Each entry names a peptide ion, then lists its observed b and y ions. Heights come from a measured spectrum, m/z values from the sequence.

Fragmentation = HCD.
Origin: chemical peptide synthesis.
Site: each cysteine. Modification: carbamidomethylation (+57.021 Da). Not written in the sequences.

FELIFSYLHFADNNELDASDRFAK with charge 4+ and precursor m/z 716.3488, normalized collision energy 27
147.113	32	y1
218.150	11	y2
261.163	42	y4(2+)
277.118	999	b2
390.202	372	b3
397.711	64	y7(2+)
455.225	32	y8(2+)
503.286	53	b4
511.767	42	y9(2+)
521.319	42	y4
576.288	21	y10(2+)
617.287	53	y16(3+)
636.346	21	y5
654.982	21	y17(3+)
690.331	64	y12(2+)
709.336	42	y18(3+)
723.378	42	y6
738.347	181	y19(3+)
747.845	21	y13(2+)
783.363	106	y14(2+)
787.370	797	y20(3+)
794.416	64	y7
825.064	478	y21(3+)
856.897	170	y15(2+)
862.759	786	y22(3+)
900.450	64	b7
905.773	96	y23(3+)
906.094	138	b23(3+)
909.442	128	y8
925.427	191	y16(2+)
981.969	53	y17(2+)
1022.527	53	y9
1063.500	42	y18(2+)
1107.016	64	y19(2+)
1180.551	106	y20(2+)
1565.719	11	y14

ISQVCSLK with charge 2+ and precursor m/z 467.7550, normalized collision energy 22
147.113	50	y1
201.123	350	b2
260.197	10	y2
329.182	60	b3
347.229	60	y3
367.697	210	y6(2+)
411.213	130	y7(2+)
428.250	50	b4
507.260	210	y4
588.281	10	b5
606.328	340	y5
734.387	699	y6
788.397	20	b7
821.419	999	y7

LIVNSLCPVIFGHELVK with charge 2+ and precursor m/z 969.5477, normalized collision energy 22
227.175	200	b2
527.319	200	b5
640.403	200	b6
682.388	200	y6
800.433	300	b7
806.929	400	y14(2+)
829.457	300	y7
856.464	699	y15(2+)
942.541	100	y8
1109.639	100	b10
1138.662	999	y10
1298.693	699	y11
1411.777	100	y12
1498.809	100	y13

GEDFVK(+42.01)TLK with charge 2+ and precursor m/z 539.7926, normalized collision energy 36
147.113	300	y1
187.071	999	b2
260.197	230	y2
302.098	559	b3
315.713	30	y5(2+)
361.245	599	y3
389.247	40	y6(2+)
449.167	30	b4
531.350	929	y4
548.235	10	b5
630.419	609	y5
777.487	280	y6
892.514	460	y7

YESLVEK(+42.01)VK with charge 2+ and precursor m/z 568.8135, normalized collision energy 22
147.113	60	y1
246.181	30	y2
293.113	609	b2
380.145	110	b3
416.287	40	y3
422.761	30	y7(2+)
493.229	50	b4
545.329	220	y4
592.298	60	b5
644.398	250	y5
757.482	120	y6
844.514	999	y7
891.446	20	b7
973.556	90	y8
990.514	40	b8